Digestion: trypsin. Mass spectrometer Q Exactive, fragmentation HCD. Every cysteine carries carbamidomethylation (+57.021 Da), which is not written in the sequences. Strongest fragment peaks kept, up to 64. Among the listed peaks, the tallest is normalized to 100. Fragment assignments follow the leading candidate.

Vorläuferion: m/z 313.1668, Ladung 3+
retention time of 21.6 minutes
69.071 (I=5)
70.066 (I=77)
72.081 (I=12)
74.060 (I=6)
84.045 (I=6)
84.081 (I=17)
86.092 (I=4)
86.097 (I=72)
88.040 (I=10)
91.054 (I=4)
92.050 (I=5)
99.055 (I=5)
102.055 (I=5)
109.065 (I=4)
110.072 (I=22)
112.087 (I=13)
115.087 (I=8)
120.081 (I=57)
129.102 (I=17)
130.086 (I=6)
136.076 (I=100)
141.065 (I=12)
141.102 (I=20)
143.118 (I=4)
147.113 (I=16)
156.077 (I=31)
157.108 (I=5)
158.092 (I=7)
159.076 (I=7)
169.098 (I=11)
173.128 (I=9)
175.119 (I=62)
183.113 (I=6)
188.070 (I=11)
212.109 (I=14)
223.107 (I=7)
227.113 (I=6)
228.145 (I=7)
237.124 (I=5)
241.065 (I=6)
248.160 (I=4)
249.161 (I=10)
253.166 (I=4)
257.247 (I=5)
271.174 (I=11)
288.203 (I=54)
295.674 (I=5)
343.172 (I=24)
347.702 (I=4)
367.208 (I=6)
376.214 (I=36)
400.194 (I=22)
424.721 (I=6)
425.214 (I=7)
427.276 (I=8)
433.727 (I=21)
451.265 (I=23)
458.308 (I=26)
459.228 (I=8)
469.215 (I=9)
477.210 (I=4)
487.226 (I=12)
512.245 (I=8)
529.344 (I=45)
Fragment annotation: 86.10 Imm-L/I, 88.04 Imm-D, 112.09 Imm-R-NH3, 136.08 Imm-Y, 157.11 y1-H2O+, 158.09 y1-NH3+, 175.12 y1+, 228.15 b2+, 271.17 y2-NH3+, 288.20 y2+, 343.17 b3+, 400.19 b4+, 451.27 y3+, 459.23 a5+, 469.22 b5-H2O+, 487.23 b5+
Putative peptide: RADGSYIR [almost certain]
Calculated monoisotopic mass: 936.4777 Da; Error: +0.9 ppm; Backbone bonds with an ion: 6 of 7; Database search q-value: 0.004; Neutral mass: 936.479 Da; Residues the ladder does not order: R1-A2